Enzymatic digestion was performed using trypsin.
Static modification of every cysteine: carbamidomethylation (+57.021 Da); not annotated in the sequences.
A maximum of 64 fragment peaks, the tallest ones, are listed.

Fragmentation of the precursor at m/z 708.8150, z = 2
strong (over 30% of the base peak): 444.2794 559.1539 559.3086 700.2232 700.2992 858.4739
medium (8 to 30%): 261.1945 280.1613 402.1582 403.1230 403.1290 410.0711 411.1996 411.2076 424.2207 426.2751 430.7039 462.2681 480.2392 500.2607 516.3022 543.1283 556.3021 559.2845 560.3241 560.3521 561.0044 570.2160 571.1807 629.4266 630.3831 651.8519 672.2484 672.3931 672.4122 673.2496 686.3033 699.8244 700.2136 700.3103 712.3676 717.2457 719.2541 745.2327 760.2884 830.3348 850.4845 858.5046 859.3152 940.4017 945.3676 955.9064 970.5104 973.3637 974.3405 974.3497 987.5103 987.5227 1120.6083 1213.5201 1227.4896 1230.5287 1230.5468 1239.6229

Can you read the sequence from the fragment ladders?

From precursor m/z 708.8150 and charge 2+, the neutral mass comes to 1415.615 Da.

Reading the y ions from the C-terminus, with water plus a proton (19.018) as the start:
y 444.2794: +425.2616 = a stretch of undetermined residues
y 559.3086: +115.0292 = D
y 672.3931: +113.0845 = L/I
y 858.4739: +186.0808 = W
y 987.5103: +129.0364 = E
y 1230.5468: +243.0365 = Y(+79.97)
From: last y ion; to: whole peptide (MH+); difference: 186.08 = W

b ladder, starting at 1.007 for a proton, read from the N-terminus:
b 559.1539: +558.1466 = a stretch of undetermined residues
b 745.2327: +186.0788 = W

Reading, N- to C-terminus: WY(+79.97)EWLD<gap 425.2616> (unresolved stretches are given as masses). Mass does not tell L from I, so L stands for either.

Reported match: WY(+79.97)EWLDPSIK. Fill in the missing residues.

PSIK weighs 425.264, for the gap of 425.2616.
The whole peptide comes to 1415.616 Da, against 1415.615 measured.

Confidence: 99%
Assignments: 280.1613 [y5^2+], 426.2751 [y4-H2O], 444.2794 [y4], 559.1539 [b3], 559.3086 [y5], 672.3931 [y6], 700.2992 [precursor-NH3^2+], 717.2457 [a4], 745.2327 [b4], 858.4739 [y7], 973.3637 [b6], 987.5103 [y8], 1213.5201 [y9-NH3], 1230.5468 [y9]